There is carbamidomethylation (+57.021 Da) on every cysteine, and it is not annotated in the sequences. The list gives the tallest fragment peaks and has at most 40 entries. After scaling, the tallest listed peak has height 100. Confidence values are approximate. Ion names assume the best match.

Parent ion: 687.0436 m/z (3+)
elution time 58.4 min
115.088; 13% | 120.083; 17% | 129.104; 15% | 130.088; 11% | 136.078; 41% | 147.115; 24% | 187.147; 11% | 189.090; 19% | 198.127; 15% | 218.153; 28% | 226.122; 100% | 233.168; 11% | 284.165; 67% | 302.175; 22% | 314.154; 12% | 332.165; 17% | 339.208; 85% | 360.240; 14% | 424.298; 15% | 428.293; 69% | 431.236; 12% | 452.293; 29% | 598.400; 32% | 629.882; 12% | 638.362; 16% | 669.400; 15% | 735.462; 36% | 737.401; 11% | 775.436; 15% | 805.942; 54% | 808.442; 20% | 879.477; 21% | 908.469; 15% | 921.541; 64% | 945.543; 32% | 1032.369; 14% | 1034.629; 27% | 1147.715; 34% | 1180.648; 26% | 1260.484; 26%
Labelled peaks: 120.083 immonium F; 129.104 y1-H2O; 130.088 y1-NH3; 136.078 immonium Y; 147.115 y1; 189.090 b2; 284.165 b3-H2O; 302.175 b3; 314.154 int. FPS-H2O; 332.165 int. FPS; 360.240 y3; 431.236 b4-H2O; 737.401 y6; 805.942 y15++; 808.442 y7; 879.477 b8; 1180.648 y11
Top candidate: STIFPSFVGTTIAVYDGRK (0.90)
Modified residues: none
Mass error: +14.7 ppm
Protein match: Small ribosomal subunit protein uS19 (rpsS, A0A1D2LH67)

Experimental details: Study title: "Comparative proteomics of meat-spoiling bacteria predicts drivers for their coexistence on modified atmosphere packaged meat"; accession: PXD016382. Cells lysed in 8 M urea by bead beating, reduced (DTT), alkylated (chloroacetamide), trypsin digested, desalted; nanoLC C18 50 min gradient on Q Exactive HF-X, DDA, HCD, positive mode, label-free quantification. The sample: material: bacterial cells; medium: meat simulation medium; time: exponential growth phase. enzyme=trypsin. Tandem mass spectra were obtained on Q Exactive HF-X by means of HCD fragmentation.